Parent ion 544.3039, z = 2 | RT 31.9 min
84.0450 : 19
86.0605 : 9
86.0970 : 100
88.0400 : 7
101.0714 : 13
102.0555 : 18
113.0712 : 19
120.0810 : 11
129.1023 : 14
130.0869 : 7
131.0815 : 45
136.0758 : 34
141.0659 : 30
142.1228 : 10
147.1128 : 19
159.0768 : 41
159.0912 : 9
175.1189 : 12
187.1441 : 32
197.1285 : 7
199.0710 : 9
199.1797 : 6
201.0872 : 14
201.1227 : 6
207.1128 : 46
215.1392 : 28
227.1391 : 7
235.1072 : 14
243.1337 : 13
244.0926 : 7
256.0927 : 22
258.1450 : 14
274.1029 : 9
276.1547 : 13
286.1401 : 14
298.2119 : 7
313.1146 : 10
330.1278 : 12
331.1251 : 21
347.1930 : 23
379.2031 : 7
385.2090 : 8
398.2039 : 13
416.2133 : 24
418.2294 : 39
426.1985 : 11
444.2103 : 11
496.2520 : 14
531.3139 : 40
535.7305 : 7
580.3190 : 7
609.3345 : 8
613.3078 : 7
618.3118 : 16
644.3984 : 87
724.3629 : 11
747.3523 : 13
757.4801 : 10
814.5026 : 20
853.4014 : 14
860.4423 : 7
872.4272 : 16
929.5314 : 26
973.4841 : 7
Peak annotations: 147.1128 = y1 +K; 276.1547 = y2 +E; 347.1930 = y3 +A; 418.2294 = y4 +A; 531.3139 = y5 +L; 644.3984 = y6 +I; 757.4801 = y7 +I; 814.5026 = y8 +G; 929.5314 = y9 +D; 159.0768 = b2 +GT; 274.1029 = b3 +D; 331.1251 = b4 +G; 444.2103 = b5 +I; 129.1023 = y1-H2O; 130.0869 = y1-NH3; 258.1450 = y2-H2O; 141.0659 = b2-H2O; 256.0927 = b3-H2O; 313.1146 = b4-H2O; 426.1985 = b5-H2O; 131.0815 = a2; 416.2133 = a5; 201.0872 = internal-AE; 286.1401 = internal-DGI; 298.2119 = internal-ILA; 385.2090 = internal-LAAE; 84.0450 = immonium E-H2O; 86.0970 = immonium L/I; 88.0400 = immonium D; 102.0555 = immonium E
Proposed peptide: GTDGIILAAEK
Conf.: almost certain
Chemical formula: C47H82N12O17 | Error: +1.1 ppm | Intensity explained: 62% | Cleavages seen: 9 of 10 | From protein: Proteasome subunit alpha type (PSYICH_LOCUS2210, A0A9P0CDY8) | Position in protein: 42-52 | Stretches of unproven order: G1-T2

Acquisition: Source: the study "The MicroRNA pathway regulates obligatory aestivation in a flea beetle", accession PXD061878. Organism of origin: Psylliodes chrysocephalus. Peptides were produced with trypsin as the protease. Acquisition: HCD on Q Exactive.